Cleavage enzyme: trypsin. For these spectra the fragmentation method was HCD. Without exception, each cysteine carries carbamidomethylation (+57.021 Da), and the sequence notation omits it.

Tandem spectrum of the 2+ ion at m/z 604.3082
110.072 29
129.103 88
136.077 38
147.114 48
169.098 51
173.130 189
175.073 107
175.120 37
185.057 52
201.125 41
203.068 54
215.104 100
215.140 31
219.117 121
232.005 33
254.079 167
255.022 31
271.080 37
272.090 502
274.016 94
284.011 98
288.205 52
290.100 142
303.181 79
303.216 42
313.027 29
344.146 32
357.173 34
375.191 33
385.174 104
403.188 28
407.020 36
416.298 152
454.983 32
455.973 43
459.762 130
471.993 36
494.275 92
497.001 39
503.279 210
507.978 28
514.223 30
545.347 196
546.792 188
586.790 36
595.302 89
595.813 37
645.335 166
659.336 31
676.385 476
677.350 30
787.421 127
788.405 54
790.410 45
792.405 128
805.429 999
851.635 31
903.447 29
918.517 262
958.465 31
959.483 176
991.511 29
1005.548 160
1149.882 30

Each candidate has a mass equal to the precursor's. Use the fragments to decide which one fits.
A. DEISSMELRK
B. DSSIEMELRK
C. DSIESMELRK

Which one? B, DSSIEMELRK. Looking at matched b and y ions, we get 6 for A, 14 for B and 9 for C.

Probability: 99%
Annotated peaks:
805.429	y6
272.090	b3-H2O
676.385	y5
918.517	y7
503.279	y8 2+
545.347	y4
173.130	int SI-CO
546.792	y9 2+
1005.548	y8
416.298	y3
290.100	b3
459.762	y7 2+
787.421	y6-H2O
175.073	a2
385.174	b4-H2O
494.275	y8-H2O 2+
595.302	prec-H2O 2+
129.103	y1-H2O
203.068	b2
788.405	y6-NH3
185.057	b2-H2O
147.114	y1
303.216	y2
201.125	int SI
375.191	a4
514.223	b5-H2O
403.188	b4